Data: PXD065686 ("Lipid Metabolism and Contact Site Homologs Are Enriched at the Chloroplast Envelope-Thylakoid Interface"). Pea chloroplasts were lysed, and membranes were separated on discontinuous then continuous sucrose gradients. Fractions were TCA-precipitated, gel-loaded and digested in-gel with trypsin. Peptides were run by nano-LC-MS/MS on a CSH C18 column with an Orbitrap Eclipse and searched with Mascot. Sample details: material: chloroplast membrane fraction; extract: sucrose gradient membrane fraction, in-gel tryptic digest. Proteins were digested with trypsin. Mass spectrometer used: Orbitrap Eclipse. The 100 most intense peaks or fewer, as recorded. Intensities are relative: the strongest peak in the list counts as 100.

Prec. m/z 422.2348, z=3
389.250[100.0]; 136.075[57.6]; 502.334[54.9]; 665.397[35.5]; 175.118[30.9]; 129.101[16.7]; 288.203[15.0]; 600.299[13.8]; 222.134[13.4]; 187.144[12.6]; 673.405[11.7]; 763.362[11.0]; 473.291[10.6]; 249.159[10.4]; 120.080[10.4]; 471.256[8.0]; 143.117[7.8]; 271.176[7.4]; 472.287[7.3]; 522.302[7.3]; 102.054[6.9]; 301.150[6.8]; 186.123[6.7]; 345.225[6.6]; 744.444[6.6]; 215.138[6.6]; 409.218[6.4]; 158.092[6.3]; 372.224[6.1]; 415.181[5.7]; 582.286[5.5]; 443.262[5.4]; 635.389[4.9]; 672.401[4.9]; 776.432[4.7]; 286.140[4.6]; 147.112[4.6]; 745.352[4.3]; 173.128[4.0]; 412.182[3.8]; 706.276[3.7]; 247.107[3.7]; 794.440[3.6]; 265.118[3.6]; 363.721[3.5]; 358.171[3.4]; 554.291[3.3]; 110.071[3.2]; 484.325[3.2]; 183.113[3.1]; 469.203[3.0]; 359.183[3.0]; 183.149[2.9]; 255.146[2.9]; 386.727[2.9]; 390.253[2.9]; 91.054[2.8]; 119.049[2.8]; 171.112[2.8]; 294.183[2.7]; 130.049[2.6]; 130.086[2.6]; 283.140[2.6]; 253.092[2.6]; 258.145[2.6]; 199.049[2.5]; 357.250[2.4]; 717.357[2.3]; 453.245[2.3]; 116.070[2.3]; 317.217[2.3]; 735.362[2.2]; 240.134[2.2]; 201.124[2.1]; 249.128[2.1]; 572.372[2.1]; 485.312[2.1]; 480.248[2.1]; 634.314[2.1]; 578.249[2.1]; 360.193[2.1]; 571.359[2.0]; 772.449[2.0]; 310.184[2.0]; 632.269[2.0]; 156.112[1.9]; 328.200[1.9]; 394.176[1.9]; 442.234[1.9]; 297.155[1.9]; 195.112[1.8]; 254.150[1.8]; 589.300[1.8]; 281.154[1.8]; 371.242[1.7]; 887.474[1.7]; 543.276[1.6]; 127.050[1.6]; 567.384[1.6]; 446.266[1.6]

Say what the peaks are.
175.12: y1 +R
288.20: y2 +L
389.25: y3 +T
502.33: y4 +I
665.40: y5 +Y
794.44: y6 +E
186.12: b2 +GK
301.15: b3 +D
358.17: b4 +G
471.26: b5 +L
600.30: b6 +E
763.36: b7 +Y
158.09: y1-NH3
271.18: y2-NH3
371.24: y3-H2O
372.22: y3-NH3
484.33: y4-H2O
485.31: y4-NH3
776.43: y6-H2O
283.14: b3-H2O
453.25: b5-H2O
582.29: b6-H2O
745.35: b7-H2O
480.25: b9-H2O^2+
443.26: a5
735.36: a7
143.12: internal GL-CO
171.11: internal GL
187.14: internal IT-CO
215.14: internal IT
286.14: internal DGL
415.18: internal DGLE
102.05: imm. E
136.08: imm. Y
390.25: y3 M+1

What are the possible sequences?
GKDGLEYITLR
Est. probability: 99%

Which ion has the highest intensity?
m/z 389.250 is identified as y3, representing the last 3 residues (TLR), charge 1+.

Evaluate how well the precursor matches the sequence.
Error in ppm: +0.2 (calculated m/z 422.2347).

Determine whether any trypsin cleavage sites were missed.
Count: 1. Location: after K2.

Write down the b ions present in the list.
b2, b3, b4, b5, b6 and b7.